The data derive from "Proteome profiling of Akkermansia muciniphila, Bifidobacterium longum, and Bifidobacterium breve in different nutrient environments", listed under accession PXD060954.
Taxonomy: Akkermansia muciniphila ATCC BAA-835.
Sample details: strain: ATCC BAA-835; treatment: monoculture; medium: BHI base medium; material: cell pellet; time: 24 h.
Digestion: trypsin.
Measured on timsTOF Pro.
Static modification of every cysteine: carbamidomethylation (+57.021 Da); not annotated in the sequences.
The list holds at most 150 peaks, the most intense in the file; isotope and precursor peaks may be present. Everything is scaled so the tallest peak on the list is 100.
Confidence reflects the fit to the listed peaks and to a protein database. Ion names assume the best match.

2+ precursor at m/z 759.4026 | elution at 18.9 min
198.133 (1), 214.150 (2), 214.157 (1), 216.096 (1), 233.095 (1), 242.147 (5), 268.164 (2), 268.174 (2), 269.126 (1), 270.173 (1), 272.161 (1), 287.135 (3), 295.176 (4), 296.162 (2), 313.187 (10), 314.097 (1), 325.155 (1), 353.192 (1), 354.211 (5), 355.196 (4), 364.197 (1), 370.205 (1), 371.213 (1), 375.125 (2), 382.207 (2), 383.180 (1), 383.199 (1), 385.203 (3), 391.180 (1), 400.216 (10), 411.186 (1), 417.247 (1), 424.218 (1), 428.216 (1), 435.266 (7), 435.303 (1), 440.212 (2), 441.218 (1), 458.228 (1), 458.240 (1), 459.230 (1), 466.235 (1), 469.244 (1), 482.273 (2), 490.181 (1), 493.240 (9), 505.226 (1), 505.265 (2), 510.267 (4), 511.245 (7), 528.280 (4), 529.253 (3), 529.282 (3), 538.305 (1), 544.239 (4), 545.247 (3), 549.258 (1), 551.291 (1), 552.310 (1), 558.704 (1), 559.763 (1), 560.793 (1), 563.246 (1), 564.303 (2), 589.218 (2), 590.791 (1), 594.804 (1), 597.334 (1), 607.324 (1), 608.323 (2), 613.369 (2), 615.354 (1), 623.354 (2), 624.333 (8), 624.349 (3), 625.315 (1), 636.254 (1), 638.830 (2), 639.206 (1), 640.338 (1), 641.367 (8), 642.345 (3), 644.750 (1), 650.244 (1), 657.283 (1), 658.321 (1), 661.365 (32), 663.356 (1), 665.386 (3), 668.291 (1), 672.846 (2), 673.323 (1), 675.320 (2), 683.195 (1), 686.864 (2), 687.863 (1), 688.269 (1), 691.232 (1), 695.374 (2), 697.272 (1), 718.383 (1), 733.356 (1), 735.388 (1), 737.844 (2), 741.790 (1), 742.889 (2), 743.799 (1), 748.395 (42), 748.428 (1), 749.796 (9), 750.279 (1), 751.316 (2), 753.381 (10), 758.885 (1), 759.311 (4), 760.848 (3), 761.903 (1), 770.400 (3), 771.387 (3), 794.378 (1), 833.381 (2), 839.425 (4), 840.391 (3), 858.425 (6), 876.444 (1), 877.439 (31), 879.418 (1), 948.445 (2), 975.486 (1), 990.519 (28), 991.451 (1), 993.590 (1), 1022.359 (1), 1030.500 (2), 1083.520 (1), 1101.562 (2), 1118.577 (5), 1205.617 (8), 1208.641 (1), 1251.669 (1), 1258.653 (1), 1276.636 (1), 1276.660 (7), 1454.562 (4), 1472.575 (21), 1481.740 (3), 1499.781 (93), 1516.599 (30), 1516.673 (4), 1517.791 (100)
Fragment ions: 435.266 (y3 +FLR), 564.303 (y4 +E), 661.365 (y5 +P), 748.395 (y6 +S), 877.439 (y7 +E), 990.519 (y8 +L), 1118.577 (y9 +Q), 1205.617 (y10 +S), 1276.660 (y11 +A), 638.830 (y11++), 695.374 (y12++ +L), 242.147 (b2 +QL), 313.187 (b3 +A), 400.216 (b4 +S), 528.280 (b5 +Q), 641.367 (b6 +L), 770.400 (b7 +E), 1083.520 (b10 +SPE), 1101.562 (y9-NH3), 551.291 (y9-NH3++), 594.804 (y10-NH3++), 1258.653 (y11-H2O), 686.864 (y12-NH3++), 295.176 (b3-H2O), 296.162 (b3-NH3), 382.207 (b4-H2O), 383.199 (b4-NH3), 510.267 (b5-H2O), 511.245 (b5-NH3), 623.354 (b6-H2O), 624.333 (b6-NH3), 753.381 (b7-NH3), 839.425 (b8-H2O), 840.391 (b8-NH3), 214.157 (a2), 613.369 (a6), 1517.791 (p), 269.126 (int. ASQ-H2O), 272.161 (int. LAS), 287.135 (int. ASQ), 529.282 (b5 isotope)
Peptide call: QLASQLESPEFLR (99%)
Molecular formula: C67H108N18O22; Matched intensity: 53%; Cleavages seen: 10 of 12; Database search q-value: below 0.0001; Protein's organism: Akkermansia muciniphila; Precursor neutral mass: 1516.791 Da